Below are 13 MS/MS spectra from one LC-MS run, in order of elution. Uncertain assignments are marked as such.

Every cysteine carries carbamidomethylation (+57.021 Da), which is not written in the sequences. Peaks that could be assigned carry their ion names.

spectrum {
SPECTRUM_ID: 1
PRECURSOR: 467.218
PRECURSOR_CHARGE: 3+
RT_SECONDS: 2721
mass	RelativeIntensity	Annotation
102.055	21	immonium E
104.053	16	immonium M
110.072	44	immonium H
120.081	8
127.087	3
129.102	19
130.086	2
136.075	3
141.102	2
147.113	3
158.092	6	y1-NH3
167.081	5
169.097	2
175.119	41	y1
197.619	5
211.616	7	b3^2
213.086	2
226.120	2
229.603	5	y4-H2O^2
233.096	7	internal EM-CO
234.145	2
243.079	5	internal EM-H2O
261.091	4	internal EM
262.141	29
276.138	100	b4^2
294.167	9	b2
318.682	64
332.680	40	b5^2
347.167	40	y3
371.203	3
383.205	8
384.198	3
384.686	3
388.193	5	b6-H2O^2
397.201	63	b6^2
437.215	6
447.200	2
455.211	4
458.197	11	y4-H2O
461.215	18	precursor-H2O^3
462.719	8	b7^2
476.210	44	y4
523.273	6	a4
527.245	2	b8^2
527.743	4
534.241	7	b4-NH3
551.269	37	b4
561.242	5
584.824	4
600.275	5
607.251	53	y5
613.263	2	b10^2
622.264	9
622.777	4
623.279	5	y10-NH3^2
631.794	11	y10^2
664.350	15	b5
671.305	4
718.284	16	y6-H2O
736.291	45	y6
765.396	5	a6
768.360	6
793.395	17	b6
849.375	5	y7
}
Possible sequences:
#1 HRQEIEMEGDR (very high)
Mods: none
Elemental formula: C55H90N20O21S
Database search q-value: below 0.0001
Protein match: CEP250 coiled coil domain-containing protein (NEMVEDRAFT_v1g165346, A7S1K9)
Protein positions: 452-462

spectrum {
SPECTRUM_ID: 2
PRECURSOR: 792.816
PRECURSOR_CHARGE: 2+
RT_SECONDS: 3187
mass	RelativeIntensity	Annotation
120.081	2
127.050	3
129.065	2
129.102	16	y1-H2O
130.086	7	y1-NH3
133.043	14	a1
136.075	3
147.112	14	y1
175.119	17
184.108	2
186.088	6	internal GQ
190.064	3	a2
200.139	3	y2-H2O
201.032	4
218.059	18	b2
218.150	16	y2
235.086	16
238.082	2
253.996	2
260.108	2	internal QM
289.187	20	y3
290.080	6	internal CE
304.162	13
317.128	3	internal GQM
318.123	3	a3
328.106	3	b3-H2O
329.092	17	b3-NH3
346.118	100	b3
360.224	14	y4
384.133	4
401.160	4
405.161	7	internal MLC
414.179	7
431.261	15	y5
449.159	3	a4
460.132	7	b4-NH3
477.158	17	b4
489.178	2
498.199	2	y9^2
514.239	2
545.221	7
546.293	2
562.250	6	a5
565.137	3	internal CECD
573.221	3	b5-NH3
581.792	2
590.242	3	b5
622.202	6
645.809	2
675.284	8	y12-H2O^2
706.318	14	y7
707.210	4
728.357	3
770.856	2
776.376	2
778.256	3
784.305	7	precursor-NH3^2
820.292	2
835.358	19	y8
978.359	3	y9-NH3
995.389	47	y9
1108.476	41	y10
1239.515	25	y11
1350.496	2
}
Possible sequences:
#1 CGQMLCECDAAAAK (very high)
Mods: only the fixed ones
Elemental formula: C60H101N19O23S4
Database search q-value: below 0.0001
Protein match: Phospholipase A2 (NEMVEDRAFT_v1g246390, A7SNJ7)

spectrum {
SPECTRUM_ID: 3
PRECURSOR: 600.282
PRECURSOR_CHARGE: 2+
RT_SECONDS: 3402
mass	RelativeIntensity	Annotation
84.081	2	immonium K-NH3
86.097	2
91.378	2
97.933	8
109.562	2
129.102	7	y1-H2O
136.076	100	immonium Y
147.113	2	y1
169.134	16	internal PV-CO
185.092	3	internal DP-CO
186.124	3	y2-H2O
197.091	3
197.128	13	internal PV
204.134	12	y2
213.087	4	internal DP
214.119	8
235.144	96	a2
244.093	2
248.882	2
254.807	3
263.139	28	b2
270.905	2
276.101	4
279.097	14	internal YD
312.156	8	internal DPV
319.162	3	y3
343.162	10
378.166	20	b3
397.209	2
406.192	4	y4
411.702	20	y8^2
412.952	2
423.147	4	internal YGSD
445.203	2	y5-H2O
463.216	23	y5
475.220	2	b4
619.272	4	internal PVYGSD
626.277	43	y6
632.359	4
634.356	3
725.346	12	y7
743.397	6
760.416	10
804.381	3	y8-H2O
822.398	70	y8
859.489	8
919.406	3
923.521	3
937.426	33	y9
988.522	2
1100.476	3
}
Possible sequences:
#1 VYDPVYGSDGK (very high)
Mods: none
Elemental formula: C54H78N12O19
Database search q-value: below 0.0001

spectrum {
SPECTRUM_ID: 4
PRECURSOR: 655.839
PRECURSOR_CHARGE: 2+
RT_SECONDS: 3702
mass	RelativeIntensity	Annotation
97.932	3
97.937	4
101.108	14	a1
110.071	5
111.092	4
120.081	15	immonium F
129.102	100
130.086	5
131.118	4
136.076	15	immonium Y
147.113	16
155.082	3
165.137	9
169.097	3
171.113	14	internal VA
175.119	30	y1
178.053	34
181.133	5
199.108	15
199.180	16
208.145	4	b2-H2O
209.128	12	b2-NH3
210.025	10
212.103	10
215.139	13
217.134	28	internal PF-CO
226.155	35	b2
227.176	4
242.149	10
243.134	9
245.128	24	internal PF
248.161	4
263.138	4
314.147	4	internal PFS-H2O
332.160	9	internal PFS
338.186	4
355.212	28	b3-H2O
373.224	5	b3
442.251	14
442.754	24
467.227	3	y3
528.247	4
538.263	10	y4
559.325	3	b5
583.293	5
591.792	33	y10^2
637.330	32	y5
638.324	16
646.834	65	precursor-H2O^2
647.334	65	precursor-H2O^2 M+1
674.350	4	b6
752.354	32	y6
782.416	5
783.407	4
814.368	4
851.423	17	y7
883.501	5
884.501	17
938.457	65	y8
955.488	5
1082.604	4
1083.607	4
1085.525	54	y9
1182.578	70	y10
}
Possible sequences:
#1 KPFSVDVAYER (very high)
Mods: none
Elemental formula: C60H91N15O18
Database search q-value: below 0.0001
Protein match: Actin-related protein 3 (NEMVEDRAFT_v1g165941, A7S3B3)
Protein positions: 265-275

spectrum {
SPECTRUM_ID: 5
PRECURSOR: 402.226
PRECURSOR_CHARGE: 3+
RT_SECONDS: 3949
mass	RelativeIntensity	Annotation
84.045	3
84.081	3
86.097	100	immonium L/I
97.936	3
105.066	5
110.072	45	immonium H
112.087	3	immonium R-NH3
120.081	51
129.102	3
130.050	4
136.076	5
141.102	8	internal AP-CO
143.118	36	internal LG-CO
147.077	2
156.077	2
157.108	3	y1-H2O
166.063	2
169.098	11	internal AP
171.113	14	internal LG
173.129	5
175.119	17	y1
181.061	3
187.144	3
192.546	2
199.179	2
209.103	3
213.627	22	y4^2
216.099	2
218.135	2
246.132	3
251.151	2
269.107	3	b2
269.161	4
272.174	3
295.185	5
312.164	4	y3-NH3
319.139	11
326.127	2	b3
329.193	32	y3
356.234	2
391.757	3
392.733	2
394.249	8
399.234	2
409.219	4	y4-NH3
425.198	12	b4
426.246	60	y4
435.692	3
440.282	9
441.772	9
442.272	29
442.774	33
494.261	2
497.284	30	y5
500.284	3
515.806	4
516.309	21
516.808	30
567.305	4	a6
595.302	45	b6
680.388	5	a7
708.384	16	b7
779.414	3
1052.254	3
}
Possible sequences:
#1 HMGVLGIAPPGR (very high)
Mods: none
Elemental formula: C53H89N17O13S
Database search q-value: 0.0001
Protein match: Thyroglobulin type-1 domain-containing protein (NEMVEDRAFT_v1g1387, A7S7C4)
Protein positions: 136-147

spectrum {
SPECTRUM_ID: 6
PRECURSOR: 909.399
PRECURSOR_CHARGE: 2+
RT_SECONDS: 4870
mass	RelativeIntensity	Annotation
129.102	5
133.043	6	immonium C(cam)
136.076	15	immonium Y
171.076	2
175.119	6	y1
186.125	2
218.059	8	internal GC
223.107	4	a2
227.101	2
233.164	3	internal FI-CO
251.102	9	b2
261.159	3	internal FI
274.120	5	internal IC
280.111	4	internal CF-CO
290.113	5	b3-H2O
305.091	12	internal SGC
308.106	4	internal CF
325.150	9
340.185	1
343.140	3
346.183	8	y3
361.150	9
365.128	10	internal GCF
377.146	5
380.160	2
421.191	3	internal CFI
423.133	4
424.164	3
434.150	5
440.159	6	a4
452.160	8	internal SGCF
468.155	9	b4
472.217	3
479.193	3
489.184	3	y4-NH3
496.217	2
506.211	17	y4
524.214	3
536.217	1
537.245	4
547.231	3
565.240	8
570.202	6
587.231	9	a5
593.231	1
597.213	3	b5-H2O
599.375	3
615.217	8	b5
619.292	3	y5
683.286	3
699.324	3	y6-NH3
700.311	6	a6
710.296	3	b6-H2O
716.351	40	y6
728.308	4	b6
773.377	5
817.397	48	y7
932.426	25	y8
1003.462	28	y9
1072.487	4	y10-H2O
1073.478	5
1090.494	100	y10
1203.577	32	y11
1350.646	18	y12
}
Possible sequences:
#1 YSGCFISADTPICGNR (very high)
Mods: only the fixed ones
Elemental formula: C76H116N22O26S2
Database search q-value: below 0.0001

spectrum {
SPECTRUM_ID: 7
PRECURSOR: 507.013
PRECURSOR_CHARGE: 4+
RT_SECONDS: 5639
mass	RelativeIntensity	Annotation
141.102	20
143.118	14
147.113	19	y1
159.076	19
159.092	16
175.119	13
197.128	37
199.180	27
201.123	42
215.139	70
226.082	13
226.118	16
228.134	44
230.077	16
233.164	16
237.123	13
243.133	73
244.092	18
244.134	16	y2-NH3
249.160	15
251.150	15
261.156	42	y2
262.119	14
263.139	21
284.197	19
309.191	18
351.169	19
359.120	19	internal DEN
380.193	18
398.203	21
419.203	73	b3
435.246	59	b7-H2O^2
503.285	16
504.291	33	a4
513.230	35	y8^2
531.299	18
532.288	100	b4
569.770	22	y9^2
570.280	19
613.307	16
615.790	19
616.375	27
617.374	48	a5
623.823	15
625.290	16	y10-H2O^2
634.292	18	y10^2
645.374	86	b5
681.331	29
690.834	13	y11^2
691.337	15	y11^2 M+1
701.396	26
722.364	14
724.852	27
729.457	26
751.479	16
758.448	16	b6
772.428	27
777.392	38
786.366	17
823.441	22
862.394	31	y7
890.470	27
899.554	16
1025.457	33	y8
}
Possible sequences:
#1 FRDIILEIYDENKDNK (very high)
Mods: none
Elemental formula: C90H141N23O30
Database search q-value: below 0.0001
Protein match: EF-hand domain-containing protein (NEMVEDRAFT_v1g240187, A7RRJ7)
Protein positions: 239-254

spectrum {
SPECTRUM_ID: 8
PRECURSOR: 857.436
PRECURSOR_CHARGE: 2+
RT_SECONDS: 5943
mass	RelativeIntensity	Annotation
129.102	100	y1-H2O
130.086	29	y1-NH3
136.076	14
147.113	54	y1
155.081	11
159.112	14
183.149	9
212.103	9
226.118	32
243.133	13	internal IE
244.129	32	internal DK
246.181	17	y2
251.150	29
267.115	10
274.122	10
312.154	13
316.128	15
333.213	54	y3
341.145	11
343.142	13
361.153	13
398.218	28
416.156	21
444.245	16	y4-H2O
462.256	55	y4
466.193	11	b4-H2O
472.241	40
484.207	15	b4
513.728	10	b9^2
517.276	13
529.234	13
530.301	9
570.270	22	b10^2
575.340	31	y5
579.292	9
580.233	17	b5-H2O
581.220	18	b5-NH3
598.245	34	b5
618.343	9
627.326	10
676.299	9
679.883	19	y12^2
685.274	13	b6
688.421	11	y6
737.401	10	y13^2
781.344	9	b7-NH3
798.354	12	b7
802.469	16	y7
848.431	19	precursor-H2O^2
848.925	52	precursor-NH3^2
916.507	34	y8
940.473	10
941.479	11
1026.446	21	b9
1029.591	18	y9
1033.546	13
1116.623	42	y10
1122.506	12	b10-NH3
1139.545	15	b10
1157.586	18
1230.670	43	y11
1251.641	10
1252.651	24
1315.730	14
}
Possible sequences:
#1 (-17.03)-QEDKNSLNNLIESVK (very high)
Mods: cyclisation to pyroglutamate on the N-terminus
Elemental formula: C72H120N20O28
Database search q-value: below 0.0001
Protein match: 60S ribosomal protein L7a (NEMVEDRAFT_v1g236492, A7RN14)
Protein positions: 209-223

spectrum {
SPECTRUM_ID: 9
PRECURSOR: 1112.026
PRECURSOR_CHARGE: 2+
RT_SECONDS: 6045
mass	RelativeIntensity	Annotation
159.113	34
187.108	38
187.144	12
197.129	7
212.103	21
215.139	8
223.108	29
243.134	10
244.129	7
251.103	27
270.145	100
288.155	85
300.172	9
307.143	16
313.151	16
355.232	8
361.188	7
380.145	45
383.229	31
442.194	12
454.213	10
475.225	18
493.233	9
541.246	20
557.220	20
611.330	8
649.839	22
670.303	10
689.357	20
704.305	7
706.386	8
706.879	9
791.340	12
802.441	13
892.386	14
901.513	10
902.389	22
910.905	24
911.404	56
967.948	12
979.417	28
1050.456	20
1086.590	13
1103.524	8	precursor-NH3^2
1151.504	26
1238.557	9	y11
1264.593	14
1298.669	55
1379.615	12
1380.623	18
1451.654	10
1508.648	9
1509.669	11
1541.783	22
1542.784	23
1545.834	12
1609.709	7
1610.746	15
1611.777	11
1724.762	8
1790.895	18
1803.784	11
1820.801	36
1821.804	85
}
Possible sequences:
#1 EAIDDLTQVIDMDDDKASTK (low)
#2 GVSTCPARGVSTCQARGVSIC (very low)
The evidence is split between these peptides.

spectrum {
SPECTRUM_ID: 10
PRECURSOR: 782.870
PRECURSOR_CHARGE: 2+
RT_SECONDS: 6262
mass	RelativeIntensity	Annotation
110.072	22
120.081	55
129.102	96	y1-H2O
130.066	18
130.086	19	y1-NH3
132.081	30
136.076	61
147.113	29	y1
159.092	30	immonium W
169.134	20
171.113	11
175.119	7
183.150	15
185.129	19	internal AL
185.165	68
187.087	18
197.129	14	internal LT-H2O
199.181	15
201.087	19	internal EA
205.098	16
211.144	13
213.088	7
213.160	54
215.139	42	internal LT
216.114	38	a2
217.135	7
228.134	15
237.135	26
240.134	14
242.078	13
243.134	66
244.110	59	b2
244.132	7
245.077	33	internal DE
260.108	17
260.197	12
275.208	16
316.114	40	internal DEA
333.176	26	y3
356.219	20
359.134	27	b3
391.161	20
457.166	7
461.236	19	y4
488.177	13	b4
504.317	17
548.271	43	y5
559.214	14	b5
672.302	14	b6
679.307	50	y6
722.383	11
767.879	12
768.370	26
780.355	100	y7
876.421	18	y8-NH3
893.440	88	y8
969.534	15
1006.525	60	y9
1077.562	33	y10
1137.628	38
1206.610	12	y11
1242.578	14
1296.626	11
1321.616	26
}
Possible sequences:
#1 GWDEALLTMSQGEK (very high)
Mods: none
Elemental formula: C67H105N17O24S
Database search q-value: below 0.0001
Protein match: peptidylprolyl isomerase (NEMVEDRAFT_v1g129106, A7SRS8)
Protein positions: 175-188

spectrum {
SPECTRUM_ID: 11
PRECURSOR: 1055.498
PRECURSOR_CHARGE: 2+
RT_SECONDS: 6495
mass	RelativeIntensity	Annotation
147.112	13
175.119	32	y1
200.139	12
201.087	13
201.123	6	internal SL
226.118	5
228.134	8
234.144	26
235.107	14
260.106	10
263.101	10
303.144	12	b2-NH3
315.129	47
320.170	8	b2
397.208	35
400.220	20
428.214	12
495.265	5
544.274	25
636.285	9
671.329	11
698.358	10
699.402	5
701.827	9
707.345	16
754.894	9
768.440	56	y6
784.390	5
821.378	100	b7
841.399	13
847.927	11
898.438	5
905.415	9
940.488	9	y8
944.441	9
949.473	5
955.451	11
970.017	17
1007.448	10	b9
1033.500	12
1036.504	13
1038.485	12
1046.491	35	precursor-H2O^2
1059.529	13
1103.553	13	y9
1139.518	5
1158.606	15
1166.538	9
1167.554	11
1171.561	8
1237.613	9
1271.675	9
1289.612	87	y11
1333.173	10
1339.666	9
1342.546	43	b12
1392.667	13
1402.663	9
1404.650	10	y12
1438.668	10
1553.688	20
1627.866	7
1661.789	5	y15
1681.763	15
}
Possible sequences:
#1 YREGSLDGEYGDVSLFFR (high)
Mods: none
Elemental formula: C95H136N24O31
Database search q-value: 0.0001
Protein match: Neurexin-4 (NEMVEDRAFT_v1g240263, A7RRW5)
Protein positions: 682-699
Further peaks fit a co-eluting peptide: AENIKDCLESELYFYSK, 2+, precursor 1055.00. Ions: y1 147.112, b2 201.087, y2 234.144, b3 315.129, y3 397.208, b4 428.214, y4 544.274, y5 707.345, y7 949.473, y8 1036.504, y12 1553.688

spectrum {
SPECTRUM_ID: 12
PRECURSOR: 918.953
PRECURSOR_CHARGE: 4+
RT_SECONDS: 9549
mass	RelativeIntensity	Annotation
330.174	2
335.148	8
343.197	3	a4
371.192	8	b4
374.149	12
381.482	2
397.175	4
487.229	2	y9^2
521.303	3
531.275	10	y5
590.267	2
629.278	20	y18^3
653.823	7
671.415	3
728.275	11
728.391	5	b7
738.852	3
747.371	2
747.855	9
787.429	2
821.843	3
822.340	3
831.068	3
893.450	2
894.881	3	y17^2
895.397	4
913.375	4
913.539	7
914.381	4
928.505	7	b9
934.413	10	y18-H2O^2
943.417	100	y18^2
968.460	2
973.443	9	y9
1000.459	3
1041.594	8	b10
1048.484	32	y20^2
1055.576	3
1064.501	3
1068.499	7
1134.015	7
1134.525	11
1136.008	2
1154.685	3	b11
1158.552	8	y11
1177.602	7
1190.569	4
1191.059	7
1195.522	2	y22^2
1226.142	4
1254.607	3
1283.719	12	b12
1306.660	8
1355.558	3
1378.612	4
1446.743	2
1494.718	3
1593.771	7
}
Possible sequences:
#1 AAVEPLFSLLLEYMPLPPSDSEDGKPTEDGTEPK (high)
Mods: none
Elemental formula: C164H254N36O57S
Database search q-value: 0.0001

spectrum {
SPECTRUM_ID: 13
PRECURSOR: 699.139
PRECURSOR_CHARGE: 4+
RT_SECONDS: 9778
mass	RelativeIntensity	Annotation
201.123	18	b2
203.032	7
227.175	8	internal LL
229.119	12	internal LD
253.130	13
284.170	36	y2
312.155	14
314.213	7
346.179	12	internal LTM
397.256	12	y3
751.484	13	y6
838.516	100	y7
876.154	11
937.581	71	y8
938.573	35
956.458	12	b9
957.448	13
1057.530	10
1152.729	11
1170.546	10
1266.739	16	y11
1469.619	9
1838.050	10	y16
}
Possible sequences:
#1 LSTDTHLMGLTMLLDTLVSLQLLHK (high)
Mods: none
Elemental formula: C124H213N31O37S2
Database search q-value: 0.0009
Protein match: Acetylserotonin O-methyltransferase (NEMVEDRAFT_v1g179511, A7RLU9)
Protein positions: 59-83

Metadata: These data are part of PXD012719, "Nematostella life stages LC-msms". Organism of origin: Nematostella vectensis. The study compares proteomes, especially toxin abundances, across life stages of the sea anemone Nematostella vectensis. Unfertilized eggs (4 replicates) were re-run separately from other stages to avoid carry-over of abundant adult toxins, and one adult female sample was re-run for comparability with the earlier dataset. Protease: trypsin. MS2 spectra: HCD, acquired on Q Exactive.